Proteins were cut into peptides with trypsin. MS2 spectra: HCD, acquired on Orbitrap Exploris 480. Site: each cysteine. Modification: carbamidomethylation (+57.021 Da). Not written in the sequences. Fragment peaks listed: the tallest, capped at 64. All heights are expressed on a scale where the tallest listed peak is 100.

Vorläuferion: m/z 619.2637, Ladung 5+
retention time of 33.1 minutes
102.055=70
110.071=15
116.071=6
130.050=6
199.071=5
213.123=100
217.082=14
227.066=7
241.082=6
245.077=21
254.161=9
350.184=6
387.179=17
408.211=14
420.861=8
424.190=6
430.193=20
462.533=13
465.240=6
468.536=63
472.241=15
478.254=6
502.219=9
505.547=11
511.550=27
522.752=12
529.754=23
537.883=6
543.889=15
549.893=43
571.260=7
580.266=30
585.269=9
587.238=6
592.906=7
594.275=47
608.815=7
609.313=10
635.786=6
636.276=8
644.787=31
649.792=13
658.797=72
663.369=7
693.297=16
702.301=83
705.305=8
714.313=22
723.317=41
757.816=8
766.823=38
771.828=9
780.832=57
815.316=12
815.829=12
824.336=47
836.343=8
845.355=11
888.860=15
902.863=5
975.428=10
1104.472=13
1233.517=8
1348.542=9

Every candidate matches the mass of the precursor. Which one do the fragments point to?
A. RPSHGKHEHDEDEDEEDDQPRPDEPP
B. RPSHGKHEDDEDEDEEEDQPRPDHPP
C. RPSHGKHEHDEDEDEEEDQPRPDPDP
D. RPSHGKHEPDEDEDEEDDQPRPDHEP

Final answer: B, RPSHGKHEDDEDEDEEEDQPRPDHPP.

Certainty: 99%
Assigned peaks:
y2 213.123
b12++ 702.301
y11++ 658.797
Imm-E 102.055
b12+++ 468.536
y13++ 780.832
y10++ 594.275
b14++ 824.336
b14+++ 549.893
y12++ 723.317
b13++ 766.823
b11++ 644.787
b10++ 580.266
b13+++ 511.550
y9++ 529.754
y12-H2O++ 714.313
int ED 245.077
b11+++ 430.193
b10+++ 387.179
b12-H2O++ 693.297
Imm-H 110.071
b15++ 888.860
y8++ 472.241
y7++ 408.211
int ED-CO 217.082
y11-H2O++ 649.792
b9++ 522.752
b14-NH3++ 815.829
y14++ 845.355
y10-H2O++ 585.269
y13-H2O++ 771.828
b2 254.161
b13-H2O++ 757.816
y14-H2O++ 836.343
b11-NH3++ 636.276
b15+++ 592.906
int ED-H2O 227.066
b10-H2O++ 571.260
b6 663.369
y1 116.071
b4 478.254
b11-H2O++ 635.786
y3 350.184
b8++ 465.240
y15++ 902.863